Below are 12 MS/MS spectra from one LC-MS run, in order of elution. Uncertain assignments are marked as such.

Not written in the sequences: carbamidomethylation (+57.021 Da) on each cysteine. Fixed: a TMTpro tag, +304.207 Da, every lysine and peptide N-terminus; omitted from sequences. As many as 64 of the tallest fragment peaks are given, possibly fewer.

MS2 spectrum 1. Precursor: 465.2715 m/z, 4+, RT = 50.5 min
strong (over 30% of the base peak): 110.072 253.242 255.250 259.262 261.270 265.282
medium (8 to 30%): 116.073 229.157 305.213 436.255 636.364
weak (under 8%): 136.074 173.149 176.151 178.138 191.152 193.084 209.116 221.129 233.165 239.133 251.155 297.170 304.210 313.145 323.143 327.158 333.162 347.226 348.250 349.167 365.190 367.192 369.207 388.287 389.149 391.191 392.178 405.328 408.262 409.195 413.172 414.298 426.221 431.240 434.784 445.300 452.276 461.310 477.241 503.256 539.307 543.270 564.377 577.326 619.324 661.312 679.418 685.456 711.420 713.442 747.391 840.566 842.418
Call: MKPQEPIHNR
Probability correct: 98%
Chemical formula: C69[13C]14H138N20[15N]4O21S | Bonds covered: 5 of 9 | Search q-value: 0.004 | Precursor neutral mass: 1857.057 Da | Residues whose order the peaks leave open: P3-E5, H8-R10
Assignments: 110.07 -> imm. H, 305.21 -> intact tag, 408.26 -> a(1), 409.20 -> y(3)-NH3, 426.22 -> y(3), 434.78 -> b(2)^2, 436.26 -> b(1), 539.31 -> y(4), 619.32 -> y(5)-NH3, 636.36 -> y(5), 747.39 -> y(6)-H2O, 840.57 -> a(2)

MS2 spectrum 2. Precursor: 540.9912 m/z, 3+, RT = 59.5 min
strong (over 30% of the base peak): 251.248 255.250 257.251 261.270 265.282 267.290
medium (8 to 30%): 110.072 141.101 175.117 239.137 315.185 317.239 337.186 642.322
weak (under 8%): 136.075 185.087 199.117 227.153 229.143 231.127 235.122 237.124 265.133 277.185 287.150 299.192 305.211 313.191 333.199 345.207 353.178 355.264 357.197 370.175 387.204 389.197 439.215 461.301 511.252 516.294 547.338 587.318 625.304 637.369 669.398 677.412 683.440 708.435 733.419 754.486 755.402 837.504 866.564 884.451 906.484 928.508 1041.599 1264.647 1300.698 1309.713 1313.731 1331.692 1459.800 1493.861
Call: KEIPASPDR
Probability correct: 90%
Chemical formula: C59[13C]14H123N15[15N]4O21 | Bonds covered: 5 of 8 | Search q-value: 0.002 | Precursor neutral mass: 1619.952 Da | Residues whose order the peaks leave open: P4-S6, P7-D8
Assignments: 175.12 -> y(1), 370.18 -> y(3)-NH3, 387.20 -> y(3), 625.30 -> y(6)-NH3, 642.32 -> y(6), 755.40 -> y(7), 866.56 -> b(2), 884.45 -> y(8)

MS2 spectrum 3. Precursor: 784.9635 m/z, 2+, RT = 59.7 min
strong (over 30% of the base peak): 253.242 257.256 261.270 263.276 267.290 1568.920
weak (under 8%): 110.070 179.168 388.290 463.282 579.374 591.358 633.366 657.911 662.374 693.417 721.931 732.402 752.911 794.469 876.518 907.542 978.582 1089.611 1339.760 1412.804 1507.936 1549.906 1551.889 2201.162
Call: ASQAITNQK
Probability correct: 90%
Chemical formula: C55[13C]14H119N15[15N]4O21 | Bonds covered: 6 of 8 | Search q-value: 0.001 | From protein: NADH-ubiquinone oxidoreductase chain 5 (ND5, C9VZQ4) | Species: Cricetulus griseus | Precursor neutral mass: 1567.912 Da | Residues whose order the peaks leave open: A1-S2, Q8-K9
Assignments: 463.28 -> b(2), 579.37 -> y(2), 662.37 -> b(4), 693.42 -> y(3), 794.47 -> y(4), 876.52 -> b(6), 907.54 -> y(5), 978.58 -> y(6), 1089.61 -> y(7)-NH3, 1568.92 -> parent

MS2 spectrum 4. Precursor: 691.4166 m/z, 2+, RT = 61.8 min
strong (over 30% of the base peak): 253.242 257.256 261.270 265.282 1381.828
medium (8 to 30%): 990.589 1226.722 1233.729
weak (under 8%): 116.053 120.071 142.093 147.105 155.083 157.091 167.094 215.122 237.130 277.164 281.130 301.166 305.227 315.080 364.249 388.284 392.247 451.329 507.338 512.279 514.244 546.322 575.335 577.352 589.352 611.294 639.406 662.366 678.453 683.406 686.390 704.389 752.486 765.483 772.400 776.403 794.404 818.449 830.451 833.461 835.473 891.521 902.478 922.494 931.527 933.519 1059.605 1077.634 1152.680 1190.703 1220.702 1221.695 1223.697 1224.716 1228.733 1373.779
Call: SPGASNLK
Probability correct: 90%
Chemical formula: C48[13C]14H106N12[15N]4O18 | Bonds covered: 6 of 7 | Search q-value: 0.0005 | Precursor neutral mass: 1380.819 Da | Residues whose order the peaks leave open: P2-G3
Assignments: 364.25 -> a(1), 392.25 -> b(1), 546.32 -> b(3), 678.45 -> y(3), 686.39 -> b(5)-H2O, 704.39 -> b(5), 765.48 -> y(4), 818.45 -> b(6), 931.53 -> b(7), 990.59 -> y(7), 1381.83 -> parent

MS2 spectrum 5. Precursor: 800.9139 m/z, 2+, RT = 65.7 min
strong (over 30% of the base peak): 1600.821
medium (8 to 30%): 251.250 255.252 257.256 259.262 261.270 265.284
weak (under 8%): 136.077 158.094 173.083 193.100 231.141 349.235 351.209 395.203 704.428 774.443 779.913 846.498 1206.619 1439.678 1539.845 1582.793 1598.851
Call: LTNAAATSGDGYR
Probability correct: 90%
Chemical formula: C61[13C]7H110N18[15N]2O24 | Bonds covered: 3 of 12 | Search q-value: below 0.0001 | Precursor neutral mass: 1599.813 Da | Residues whose order the peaks leave open: L1-A4, T7-D10, G11-R13
Assignments: 136.08 -> imm. Y, 158.09 -> y(1)-NH3, 395.20 -> y(3), 704.43 -> b(4), 846.50 -> b(6), 1206.62 -> b(10), 1600.82 -> parent

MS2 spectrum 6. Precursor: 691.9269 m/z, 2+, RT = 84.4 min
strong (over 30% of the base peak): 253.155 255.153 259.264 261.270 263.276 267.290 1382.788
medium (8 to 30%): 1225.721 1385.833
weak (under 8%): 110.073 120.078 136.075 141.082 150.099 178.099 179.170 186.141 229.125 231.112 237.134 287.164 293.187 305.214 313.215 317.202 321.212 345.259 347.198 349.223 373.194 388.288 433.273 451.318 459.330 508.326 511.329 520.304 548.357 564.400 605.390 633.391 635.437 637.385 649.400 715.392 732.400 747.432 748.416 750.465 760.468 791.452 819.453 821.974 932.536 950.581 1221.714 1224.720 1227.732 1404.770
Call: QSIDALK
Probability correct: 90%
Chemical formula: C49[13C]14H109N11[15N]4O18 | Bonds covered: 6 of 6 | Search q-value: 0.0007 | Precursor neutral mass: 1381.839 Da | Residues whose order the peaks leave open: none
Assignments: 305.21 -> intact tag, 433.27 -> b(1), 451.32 -> y(1), 520.30 -> b(2), 564.40 -> y(2), 605.39 -> a(3), 633.39 -> b(3), 635.44 -> y(3), 748.42 -> b(4), 750.47 -> y(4), 791.45 -> a(5), 819.45 -> b(5), 932.54 -> b(6), 950.58 -> y(6)

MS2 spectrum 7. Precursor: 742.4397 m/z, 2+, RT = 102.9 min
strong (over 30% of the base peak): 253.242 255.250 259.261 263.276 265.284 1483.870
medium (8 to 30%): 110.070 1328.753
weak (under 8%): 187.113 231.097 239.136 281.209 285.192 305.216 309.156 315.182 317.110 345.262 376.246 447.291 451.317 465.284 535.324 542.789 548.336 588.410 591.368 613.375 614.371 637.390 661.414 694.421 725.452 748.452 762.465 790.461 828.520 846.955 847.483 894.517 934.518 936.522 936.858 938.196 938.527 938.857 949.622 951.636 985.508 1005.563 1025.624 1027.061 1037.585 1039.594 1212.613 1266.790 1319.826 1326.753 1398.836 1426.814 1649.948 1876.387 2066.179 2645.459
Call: AATLEGWK
Probability correct: 90%
Chemical formula: C56[13C]14H112N12[15N]4O18 | Bonds covered: 7 of 7 | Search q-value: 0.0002 | From protein: Nuclear pore complex protein (Nup107, G3GY25) | Species: Cricetulus griseus | Precursor neutral mass: 1482.865 Da | Residues whose order the peaks leave open: none
Assignments: 376.25 -> b(1), 447.29 -> b(2), 451.32 -> y(1), 548.34 -> b(3), 637.39 -> y(2), 661.41 -> b(4), 694.42 -> y(3), 762.47 -> a(5), 790.46 -> b(5), 847.48 -> b(6), 1037.59 -> y(6), 1483.87 -> parent

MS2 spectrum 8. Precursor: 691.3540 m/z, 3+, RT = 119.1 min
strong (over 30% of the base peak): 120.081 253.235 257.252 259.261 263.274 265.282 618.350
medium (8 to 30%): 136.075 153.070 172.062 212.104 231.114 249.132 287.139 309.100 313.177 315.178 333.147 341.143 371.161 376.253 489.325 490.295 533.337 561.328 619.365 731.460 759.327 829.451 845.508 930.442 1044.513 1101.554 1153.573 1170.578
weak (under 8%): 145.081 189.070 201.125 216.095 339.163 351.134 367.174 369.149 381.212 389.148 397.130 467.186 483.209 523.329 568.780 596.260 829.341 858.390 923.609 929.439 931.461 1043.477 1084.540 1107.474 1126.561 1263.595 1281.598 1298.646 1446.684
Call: AIELNPSNAVYFCNR
Probability correct: 99%
Chemical formula: C85[13C]7H143N23[15N]2O27S | Bonds covered: 8 of 14 | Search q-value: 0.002 | From protein: Small glutamine-rich tetratricopeptide repeat-containing protein alpha (Sgta, A0A9J7G5B3) | Species: Cricetulus griseus | Precursor neutral mass: 2071.040 Da | Residues whose order the peaks leave open: I2-L4, P6-S7, F12-R15
Assignments: 120.08 -> imm. F, 136.08 -> imm. Y, 376.25 -> b(1), 596.26 -> y(4), 731.46 -> b(4), 759.33 -> y(5), 845.51 -> b(5), 858.39 -> y(6), 929.44 -> y(7), 1043.48 -> y(8)

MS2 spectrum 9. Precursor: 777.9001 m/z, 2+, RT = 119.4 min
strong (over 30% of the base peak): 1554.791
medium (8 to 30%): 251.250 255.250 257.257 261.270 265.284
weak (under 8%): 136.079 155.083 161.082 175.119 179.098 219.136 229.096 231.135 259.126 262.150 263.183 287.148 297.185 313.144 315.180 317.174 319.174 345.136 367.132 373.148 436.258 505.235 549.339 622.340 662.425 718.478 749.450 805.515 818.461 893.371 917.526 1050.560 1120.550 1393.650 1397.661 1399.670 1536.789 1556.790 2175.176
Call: MLLSWDGGESR
Probability correct: 90%
Chemical formula: C61[13C]7H108N16[15N]2O21S | Bonds covered: 7 of 10 | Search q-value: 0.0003 | From protein: Protein FAM91A1 isoform X7 (LOC103158860, A0A9J7GJ86) | Species: Cricetulus griseus | Precursor neutral mass: 1553.786 Da | Residues whose order the peaks leave open: W5-D6, G7-E9
Assignments: 175.12 -> y(1), 262.15 -> y(2), 436.26 -> b(1), 505.24 -> y(5), 549.34 -> b(2), 662.43 -> b(3), 749.45 -> b(4), 893.37 -> y(8), 917.53 -> b(5)-H2O, 1050.56 -> b(6), 1554.79 -> parent

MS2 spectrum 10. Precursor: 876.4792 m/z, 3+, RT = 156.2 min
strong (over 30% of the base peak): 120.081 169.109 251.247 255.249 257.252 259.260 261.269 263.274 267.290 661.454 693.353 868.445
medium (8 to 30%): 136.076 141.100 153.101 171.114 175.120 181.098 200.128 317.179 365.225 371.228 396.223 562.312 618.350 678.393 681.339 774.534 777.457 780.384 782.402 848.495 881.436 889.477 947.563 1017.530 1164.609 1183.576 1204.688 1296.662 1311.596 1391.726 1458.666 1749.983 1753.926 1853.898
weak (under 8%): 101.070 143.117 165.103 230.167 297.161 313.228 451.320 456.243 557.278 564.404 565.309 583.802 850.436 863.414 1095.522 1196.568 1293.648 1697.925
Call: ECSVTSDLDFPAQVIPLK
Probability correct: 95%
Chemical formula: C105[13C]14H193N23[15N]4O36S | Bonds covered: 9 of 17 | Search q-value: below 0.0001 | From protein: Histone-lysine N-methyltransferase EZH2 (Ezh2, A0A9J7J921) | Species: Cricetulus griseus | Precursor neutral mass: 2626.416 Da | Residues whose order the peaks leave open: E1-V4, S6-L8, P11-V14
Assignments: 101.07 -> imm. Q, 120.08 -> imm. F, 451.32 -> y(1), 564.40 -> y(2), 661.45 -> y(3), 774.53 -> y(4), 780.38 -> b(4), 863.41 -> b(5)-H2O, 881.44 -> b(5), 1196.57 -> b(8), 1311.60 -> b(9), 1458.67 -> b(10), 1853.90 -> b(14)
Likely also present: QGQYSPM(+15.99)AIEEQVAVIYAGVR (3+), giving 175.12 -> y(1), 565.31 -> y(5), 618.35 -> b(3), 678.39 -> y(6), 777.46 -> y(7), 848.50 -> y(8), 868.45 -> b(5), 947.56 -> y(9), 1183.58 -> b(8)

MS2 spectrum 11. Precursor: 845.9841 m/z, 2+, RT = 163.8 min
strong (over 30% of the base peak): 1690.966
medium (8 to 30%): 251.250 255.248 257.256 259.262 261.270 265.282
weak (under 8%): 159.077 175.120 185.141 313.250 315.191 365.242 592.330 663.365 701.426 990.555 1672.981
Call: TGEAIVDAALSALR
Probability correct: 90%
Chemical formula: C67[13C]7H128N18[15N]2O24 | Bonds covered: 4 of 13 | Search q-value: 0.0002 | From protein: Protein disulfide-isomerase A6 (Pdia6, A0A8C2MCQ6) | Species: Cricetulus griseus | Precursor neutral mass: 1689.954 Da | Residues whose order the peaks leave open: T1-E3, I5-D7, A8-L13
Assignments: 175.12 -> y(1), 592.33 -> b(3), 663.37 -> b(4), 701.43 -> y(7), 990.56 -> b(7), 1690.97 -> parent

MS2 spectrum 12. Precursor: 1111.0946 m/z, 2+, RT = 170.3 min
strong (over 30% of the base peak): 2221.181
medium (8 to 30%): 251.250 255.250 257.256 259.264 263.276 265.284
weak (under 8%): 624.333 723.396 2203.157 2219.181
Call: GFDVFNALDLMENK
Probability correct: 60%
Precursor neutral mass: 2220.175 Da
Assignments: 624.33 -> b(3), 723.40 -> b(4), 2221.18 -> parent

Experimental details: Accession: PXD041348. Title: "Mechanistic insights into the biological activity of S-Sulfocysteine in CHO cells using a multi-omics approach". The specimen is from Cricetulus griseus. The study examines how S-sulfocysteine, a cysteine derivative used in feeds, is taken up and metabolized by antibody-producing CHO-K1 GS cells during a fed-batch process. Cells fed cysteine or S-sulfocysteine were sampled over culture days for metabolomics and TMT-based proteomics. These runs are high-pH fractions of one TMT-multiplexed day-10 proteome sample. Digestion of the proteins employed trypsin. MS/MS acquired on timsTOF Pro.